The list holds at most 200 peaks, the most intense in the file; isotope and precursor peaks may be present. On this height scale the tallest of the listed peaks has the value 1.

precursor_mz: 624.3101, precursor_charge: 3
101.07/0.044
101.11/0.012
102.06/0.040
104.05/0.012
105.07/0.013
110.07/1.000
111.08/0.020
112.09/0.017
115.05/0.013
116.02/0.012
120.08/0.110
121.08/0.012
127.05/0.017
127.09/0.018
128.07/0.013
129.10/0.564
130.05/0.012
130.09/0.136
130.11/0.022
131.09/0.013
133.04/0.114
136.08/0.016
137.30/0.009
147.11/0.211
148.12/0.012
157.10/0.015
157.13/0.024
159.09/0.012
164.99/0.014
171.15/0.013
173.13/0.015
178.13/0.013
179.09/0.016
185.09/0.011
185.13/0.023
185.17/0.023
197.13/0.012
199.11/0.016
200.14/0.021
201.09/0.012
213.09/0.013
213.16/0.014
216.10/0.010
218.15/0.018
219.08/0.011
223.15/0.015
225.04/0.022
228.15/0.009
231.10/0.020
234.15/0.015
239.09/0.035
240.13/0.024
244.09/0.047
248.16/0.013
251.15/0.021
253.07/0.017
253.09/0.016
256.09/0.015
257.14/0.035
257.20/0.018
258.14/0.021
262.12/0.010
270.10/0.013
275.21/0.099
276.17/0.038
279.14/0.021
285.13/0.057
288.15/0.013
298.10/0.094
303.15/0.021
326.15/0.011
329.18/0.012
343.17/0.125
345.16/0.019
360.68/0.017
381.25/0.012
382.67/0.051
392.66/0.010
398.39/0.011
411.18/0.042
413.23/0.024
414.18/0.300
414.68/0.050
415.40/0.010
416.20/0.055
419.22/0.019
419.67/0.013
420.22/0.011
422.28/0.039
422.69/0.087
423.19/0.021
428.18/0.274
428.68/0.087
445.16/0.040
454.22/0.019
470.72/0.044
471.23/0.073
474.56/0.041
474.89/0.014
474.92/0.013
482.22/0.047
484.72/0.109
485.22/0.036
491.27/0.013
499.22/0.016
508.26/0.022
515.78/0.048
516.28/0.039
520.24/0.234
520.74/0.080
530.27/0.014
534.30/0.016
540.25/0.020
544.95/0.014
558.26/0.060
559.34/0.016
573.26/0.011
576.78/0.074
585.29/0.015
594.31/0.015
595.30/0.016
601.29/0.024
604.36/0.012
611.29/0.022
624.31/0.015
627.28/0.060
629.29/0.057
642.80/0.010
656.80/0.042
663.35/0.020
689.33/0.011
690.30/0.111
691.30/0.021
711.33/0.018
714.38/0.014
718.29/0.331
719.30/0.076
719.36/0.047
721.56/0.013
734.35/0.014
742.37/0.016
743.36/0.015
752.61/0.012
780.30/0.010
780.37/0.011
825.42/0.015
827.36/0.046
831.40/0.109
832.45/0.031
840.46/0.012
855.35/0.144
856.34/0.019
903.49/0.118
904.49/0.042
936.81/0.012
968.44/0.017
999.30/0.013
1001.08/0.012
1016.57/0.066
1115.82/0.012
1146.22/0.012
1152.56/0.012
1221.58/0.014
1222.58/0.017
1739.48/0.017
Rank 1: RADQSC[Carbamidomethyl]HLAIC[Carbamidomethyl]HFKK
Match probability: 0.99
Formula: C79H127N27O22S2
Monoisotopic mass: 1869.9090 Da
Precursor mass error: -0.3 ppm
Protein: Interferon induced protein with tetratricopeptide repeats 1B like 2 (Ifit1bl2, Q3U687)
Taxon: Mus musculus
Neutral mass: 1869.908 Da
Identified fragments: [(101.07, "imm(Q)"), (101.11, "imm(K)"), (110.07, "imm(H)"), (111.08, "imm(H) 13C"), (112.09, "imm(R-NH3)"), (120.08, "imm(F)"), (121.08, "imm(F) 13C"), (129.10, "y1-H2O"), (130.09, "y1-NH3"), (130.11, "y1-H2O 13C"), (131.09, "y1-NH3 13C"), (133.04, "imm(C(cam))"), (147.11, "y1"), (148.12, "y1 13C"), (157.13, "internal LA-CO"), (185.13, "internal LA"), (216.10, "internal QS"), (223.15, "internal HL-CO"), (228.15, "b2"), (244.09, "internal DQ"), (251.15, "internal HL"), (257.14, "internal HF-CO"), (257.20, "y2-H2O"), (270.10, "internal C[Carbamidomethyl]H-CO"), (275.21, "y2"), (276.17, "internal FK"), (285.13, "internal HF"), (298.10, "internal C[Carbamidomethyl]H"), (326.15, "b3-NH3"), (343.17, "b3"), (345.16, "internal AIC[Carbamidomethyl]"), (411.18, "internal C[Carbamidomethyl]HL"), (413.23, "internal HFK"), (419.67, "b7-NH3^2+"), (422.28, "y3"), (428.18, "b7^2+"), (428.68, "b7^2+ 13C"), (445.16, "internal C[Carbamidomethyl]HF"), (471.23, "b4"), (482.22, "internal C[Carbamidomethyl]HLA"), (484.72, "b8^2+"), (485.22, "b8^2+ 13C"), (520.24, "b9^2+"), (520.74, "b9^2+ 13C"), (530.27, "a5"), (540.25, "b5-H2O"), (558.26, "b5"), (559.34, "y4"), (573.26, "internal C[Carbamidomethyl]HFK"), (576.78, "b10^2+"), (624.31, "prec^3+"), (656.80, "b11^2+"), (690.30, "a6"), (691.30, "a6 13C"), (718.29, "b6"), (719.30, "b6 13C"), (719.36, "y5"), (827.36, "a7"), (832.45, "y6"), (855.35, "b7"), (903.49, "y7"), (904.49, "y7 13C"), (968.44, "b8"), (1016.57, "y8"), (1152.56, "b10")]

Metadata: Origin (species): Mus musculus. Experimental condition: fraction: SAX fraction pH 11. Proteolytic enzyme: trypsin. The method of fragmentation was HCD.